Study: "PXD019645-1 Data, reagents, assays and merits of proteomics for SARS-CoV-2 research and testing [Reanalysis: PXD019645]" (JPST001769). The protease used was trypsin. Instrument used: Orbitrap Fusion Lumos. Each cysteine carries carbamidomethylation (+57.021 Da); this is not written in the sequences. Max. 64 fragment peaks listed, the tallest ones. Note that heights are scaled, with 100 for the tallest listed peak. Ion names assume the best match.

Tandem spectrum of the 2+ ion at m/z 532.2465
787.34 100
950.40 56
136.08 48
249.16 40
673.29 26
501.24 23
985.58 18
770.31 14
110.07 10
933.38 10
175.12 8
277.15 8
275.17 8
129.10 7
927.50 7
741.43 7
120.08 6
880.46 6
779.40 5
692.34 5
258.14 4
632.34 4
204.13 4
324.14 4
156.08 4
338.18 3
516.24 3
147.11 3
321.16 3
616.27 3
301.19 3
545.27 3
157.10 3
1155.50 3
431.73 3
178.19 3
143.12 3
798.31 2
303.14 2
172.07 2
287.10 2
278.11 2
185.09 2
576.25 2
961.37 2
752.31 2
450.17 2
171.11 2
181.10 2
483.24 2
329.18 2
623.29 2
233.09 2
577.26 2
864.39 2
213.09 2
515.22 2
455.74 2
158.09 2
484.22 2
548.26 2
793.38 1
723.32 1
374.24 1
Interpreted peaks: 175.12 -> y1 | 338.18 -> y2 | 501.24 -> y3 | 616.27 -> y4 | 673.29 -> y5 | 787.34 -> y6 | 950.40 -> y7 | 277.15 -> b2 | 158.09 -> y1-17 | 321.16 -> y2-17 | 484.22 -> y3-17 | 770.31 -> y6-17 | 933.38 -> y7-17 | 249.16 -> a2 | 172.07 -> internal NG | 278.11 -> internal YN | 287.10 -> internal NGD | 136.08 -> Imm-Y
Proposed sequence: IYNGDYYR, 99%
Chemical formula: C49H66N12O15; Calculated mass: 1062.4771 Da; Precursor mass error: +1.3 ppm; Intensity explained: 68%; Bond coverage: 7 of 7; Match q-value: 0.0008; Neutral mass: 1062.478 Da; Order not shown by the fragments: none